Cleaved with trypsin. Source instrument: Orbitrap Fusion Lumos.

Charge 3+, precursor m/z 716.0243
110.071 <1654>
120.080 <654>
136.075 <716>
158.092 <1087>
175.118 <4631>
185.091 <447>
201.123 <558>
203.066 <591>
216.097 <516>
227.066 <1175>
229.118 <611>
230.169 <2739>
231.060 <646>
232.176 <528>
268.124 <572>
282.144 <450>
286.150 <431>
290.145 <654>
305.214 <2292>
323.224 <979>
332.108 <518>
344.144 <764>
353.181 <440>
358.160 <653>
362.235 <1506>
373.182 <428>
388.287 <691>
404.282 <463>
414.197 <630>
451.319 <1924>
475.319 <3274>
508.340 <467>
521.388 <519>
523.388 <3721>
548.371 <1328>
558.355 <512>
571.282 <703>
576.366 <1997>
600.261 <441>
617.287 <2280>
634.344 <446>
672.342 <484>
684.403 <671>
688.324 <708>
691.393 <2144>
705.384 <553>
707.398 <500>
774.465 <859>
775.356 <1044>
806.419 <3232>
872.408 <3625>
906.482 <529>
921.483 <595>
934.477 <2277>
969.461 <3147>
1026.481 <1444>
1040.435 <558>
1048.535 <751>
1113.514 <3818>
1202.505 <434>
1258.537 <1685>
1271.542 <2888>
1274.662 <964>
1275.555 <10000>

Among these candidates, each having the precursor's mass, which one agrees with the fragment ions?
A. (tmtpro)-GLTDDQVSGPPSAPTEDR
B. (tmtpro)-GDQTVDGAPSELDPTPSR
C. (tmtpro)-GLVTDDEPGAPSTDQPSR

Answer: A

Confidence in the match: 99%
Assignments:
* 175.118 = y1
* 290.145 = y2
* 617.287 = y5
* 688.324 = y6
* 775.356 = y7
* 872.408 = y8
* 969.461 = y9
* 1026.481 = y10
* 1113.514 = y11
* 362.235 = b1
* 475.319 = b2
* 576.366 = b3
* 691.393 = b4
* 806.419 = b5
* 934.477 = b6
* 1274.662 = b10
* 158.092 = y1-NH3
* 600.261 = y5-NH3
* 558.355 = b3-H2O
* 548.371 = a3
* 906.482 = a6
* 185.091 = PS internal
* 203.066 = DD-CO internal
* 231.060 = DD internal
* 282.144 = PPS internal
* 332.108 = TDD internal
* 353.181 = PPSA internal
* 305.214 = intact tag